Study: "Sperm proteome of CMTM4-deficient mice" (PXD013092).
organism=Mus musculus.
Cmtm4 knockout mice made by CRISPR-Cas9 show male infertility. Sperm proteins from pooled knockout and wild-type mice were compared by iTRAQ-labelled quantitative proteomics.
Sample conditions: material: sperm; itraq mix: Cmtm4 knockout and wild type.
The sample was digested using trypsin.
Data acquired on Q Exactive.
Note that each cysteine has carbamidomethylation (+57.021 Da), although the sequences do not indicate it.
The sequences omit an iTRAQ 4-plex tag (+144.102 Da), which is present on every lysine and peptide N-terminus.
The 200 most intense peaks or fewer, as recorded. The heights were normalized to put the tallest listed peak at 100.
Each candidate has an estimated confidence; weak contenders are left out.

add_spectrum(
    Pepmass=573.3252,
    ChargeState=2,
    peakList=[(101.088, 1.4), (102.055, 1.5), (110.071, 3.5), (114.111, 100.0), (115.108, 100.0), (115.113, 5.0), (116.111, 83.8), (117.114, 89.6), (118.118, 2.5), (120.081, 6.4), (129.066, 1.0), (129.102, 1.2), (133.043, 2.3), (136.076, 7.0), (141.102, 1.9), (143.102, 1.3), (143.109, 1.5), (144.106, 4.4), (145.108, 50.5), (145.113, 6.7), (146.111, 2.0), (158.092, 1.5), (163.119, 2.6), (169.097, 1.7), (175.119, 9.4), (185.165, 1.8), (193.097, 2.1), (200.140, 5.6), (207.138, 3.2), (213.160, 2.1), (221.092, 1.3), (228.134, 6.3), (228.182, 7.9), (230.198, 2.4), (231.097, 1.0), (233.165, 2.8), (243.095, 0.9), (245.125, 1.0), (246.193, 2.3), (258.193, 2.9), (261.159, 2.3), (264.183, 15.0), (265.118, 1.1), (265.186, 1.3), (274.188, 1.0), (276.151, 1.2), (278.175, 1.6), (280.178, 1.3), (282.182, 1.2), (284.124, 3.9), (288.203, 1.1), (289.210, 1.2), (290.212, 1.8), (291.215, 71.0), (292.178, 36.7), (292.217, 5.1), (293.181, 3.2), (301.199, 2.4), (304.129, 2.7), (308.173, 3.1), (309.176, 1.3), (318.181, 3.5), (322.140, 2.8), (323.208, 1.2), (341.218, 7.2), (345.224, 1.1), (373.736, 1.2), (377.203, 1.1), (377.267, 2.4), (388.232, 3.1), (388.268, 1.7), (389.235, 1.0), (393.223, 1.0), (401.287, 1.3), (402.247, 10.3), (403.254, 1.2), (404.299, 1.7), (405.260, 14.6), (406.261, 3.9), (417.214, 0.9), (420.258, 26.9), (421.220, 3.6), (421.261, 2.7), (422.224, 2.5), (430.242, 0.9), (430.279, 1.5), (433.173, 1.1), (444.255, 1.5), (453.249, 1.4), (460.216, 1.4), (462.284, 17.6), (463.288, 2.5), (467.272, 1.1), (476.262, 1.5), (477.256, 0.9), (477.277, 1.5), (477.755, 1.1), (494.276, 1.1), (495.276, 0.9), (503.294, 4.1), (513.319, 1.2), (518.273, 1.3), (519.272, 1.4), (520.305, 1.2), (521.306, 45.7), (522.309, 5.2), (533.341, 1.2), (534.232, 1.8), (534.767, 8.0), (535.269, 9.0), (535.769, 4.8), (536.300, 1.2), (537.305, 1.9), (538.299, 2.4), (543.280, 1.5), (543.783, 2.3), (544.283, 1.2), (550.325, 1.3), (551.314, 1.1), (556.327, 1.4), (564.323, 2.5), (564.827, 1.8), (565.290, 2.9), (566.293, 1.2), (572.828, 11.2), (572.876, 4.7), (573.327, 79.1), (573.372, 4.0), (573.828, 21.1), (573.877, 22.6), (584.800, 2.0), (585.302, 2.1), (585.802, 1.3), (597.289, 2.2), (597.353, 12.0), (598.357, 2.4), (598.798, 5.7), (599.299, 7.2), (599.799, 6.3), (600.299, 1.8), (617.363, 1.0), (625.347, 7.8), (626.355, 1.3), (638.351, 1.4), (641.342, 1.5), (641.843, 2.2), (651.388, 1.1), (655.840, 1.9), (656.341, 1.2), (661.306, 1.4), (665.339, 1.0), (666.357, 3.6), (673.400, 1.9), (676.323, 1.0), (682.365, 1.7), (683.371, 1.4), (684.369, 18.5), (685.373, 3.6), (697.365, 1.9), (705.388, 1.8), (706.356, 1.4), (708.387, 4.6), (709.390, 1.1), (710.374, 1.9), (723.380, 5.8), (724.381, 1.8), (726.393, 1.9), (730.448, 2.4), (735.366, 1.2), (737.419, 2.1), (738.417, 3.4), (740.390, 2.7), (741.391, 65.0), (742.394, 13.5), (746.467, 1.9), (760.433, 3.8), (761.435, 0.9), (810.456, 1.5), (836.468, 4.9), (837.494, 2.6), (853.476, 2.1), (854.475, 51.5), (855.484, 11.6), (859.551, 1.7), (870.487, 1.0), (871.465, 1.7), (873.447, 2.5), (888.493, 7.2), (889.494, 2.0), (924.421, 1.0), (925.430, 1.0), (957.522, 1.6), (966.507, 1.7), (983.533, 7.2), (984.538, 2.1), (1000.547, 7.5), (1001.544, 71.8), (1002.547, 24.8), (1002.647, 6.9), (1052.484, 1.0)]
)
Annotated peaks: immonium E at 102.055; reporter ion at 114.111; reporter ion at 115.108; reporter ion at 115.113; reporter ion at 116.111; reporter ion at 117.114; reporter ion M+1 at 118.118; immonium F at 120.081; immonium Y at 136.076; whole tag at 145.108; whole tag M+1 at 146.111; GY-CO internal at 193.097; GY internal at 221.092; TE internal at 231.097; a1+ at 264.183; YT internal at 265.118; a1+ M+1 at 265.186; y1-NH3+ at 274.188; y1+ at 291.215; b1+ at 292.178; y1+ M+1 at 292.217; b1+ M+1 at 293.181; GYT-H2O internal at 304.129; GYT internal at 322.140; a2+ at 377.267; y2-H2O+ at 402.247; y2-H2O+ M+1 at 403.254; b2+ at 405.260; b2+ M+1 at 406.261; y2+ at 420.258; y2+ M+1 at 421.261; b3+ at 462.284; b3+ M+1 at 463.288; y3-H2O+ at 503.294; y3+ at 521.306; y3+ M+1 at 522.309; parent-H2O++ at 564.323; parent-H2O++ M+1 at 564.827; parent++ at 573.327; parent++ M+1 at 573.828; a4+ at 597.353; a4+ M+1 at 598.357; b4+ at 625.347; b4+ M+1 at 626.355; y4-H2O+ at 666.357; y4+ at 684.369; y4+ M+1 at 685.373; b5-H2O+ at 708.387; b5-H2O+ M+1 at 709.390; y5-H2O+ at 723.380; y5-H2O+ M+1 at 724.381; b5+ at 726.393; y5+ at 741.391; y5+ M+1 at 742.394; y6-H2O+ at 836.468; y6+ at 854.475; y6+ M+1 at 855.484
Putative peptide: FLGYTEK (99%)
Precursor mass error: -1.2 ppm; Share of listed intensity explained: 69%; Bond coverage: 6 of 6; Protein: Epoxide hydrolase 1 (Ephx1, Q9D379); Protein positions: 271-277; Organism: Mus musculus